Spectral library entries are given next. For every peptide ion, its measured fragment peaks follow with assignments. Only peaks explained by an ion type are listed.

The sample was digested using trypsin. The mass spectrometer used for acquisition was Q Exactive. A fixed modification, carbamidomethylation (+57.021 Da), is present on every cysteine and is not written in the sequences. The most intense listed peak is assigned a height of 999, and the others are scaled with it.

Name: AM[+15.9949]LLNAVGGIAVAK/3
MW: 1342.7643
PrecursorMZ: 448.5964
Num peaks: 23
129.103 258 y_1-H2O
130.087 81 y_1-NH3
147.113 256 y_1
200.139 138 y_2-H2O
218.150 517 y_2
219.080 509 b_2
228.135 511 internal AVG
242.150 81 internal GIA
285.156 86 internal NAV
299.173 691 internal LNA
317.218 290 y_3
332.164 473 b_3
341.219 85 internal LLN
370.246 195 y_4-H2O
374.213 50 internal M[+15.9949]LL
388.255 414 y_4
398.240 117 internal LNAV
417.255 60 a_4
445.249 102 b_4
559.290 123 b_5
566.329 256 b_6-CH4SO
615.384 999 y_7
630.326 356 b_6
Confidence: 0.99

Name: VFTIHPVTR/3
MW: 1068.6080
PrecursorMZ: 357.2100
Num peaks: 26
110.071 689 imm H
112.087 10 imm R-NH3
120.080 524 imm F
158.092 19 y_1-NH3
169.133 77 internal PV-CO
175.118 117 y_1
187.144 115 internal TI-CO
197.128 51 internal PV
215.138 23 internal TI
219.148 105 a_2
221.127 67 internal FT-CO
223.155 32 internal IH-CO
231.112 30 internal FT-H2O
235.117 38 internal HP
249.122 39 internal FT
251.150 51 internal IH
259.139 70 y_2-NH3
276.166 39 y_2
334.186 33 internal HPV
352.197 54 internal TIH
375.233 65 y_3
455.261 71 y_4-NH3
472.286 999 y_4
591.334 86 y_5-H2O
609.344 516 y_5
722.427 42 y_6
Confidence: 0.99

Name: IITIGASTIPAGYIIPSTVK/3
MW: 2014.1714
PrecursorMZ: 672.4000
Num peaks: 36
129.103 135 y_1-H2O
130.087 36 y_1-NH3
136.076 537 imm Y
141.102 309 internal PA-CO
147.113 56 y_1
169.098 297 internal PA
171.114 37 internal IG
183.149 30 internal IP-CO
185.093 43 internal PS
187.144 99 internal IT-CO
197.130 53 internal IT-H2O
199.181 350 a_2
211.145 33 internal IP
215.139 84 internal IT
221.092 48 internal GY
226.119 358 internal PAG
227.176 261 b_2
242.152 46 internal IGA
268.128 121 internal PST-H2O
272.160 64 internal TIG
286.140 39 internal PST
310.212 238 b_3-H2O
328.223 83 b_3
334.177 51 internal GYI
343.200 65 internal TIGA
347.231 43 y_3
385.209 68 internal PSTV
389.182 216 internal PAGY
399.222 38 internal STIP
502.265 221 internal PAGYI
531.314 999 y_5
615.352 91 internal PAGYII
644.395 216 y_6
757.484 59 y_7
977.566 160 y_9
1048.606 58 y_10
Confidence: 0.99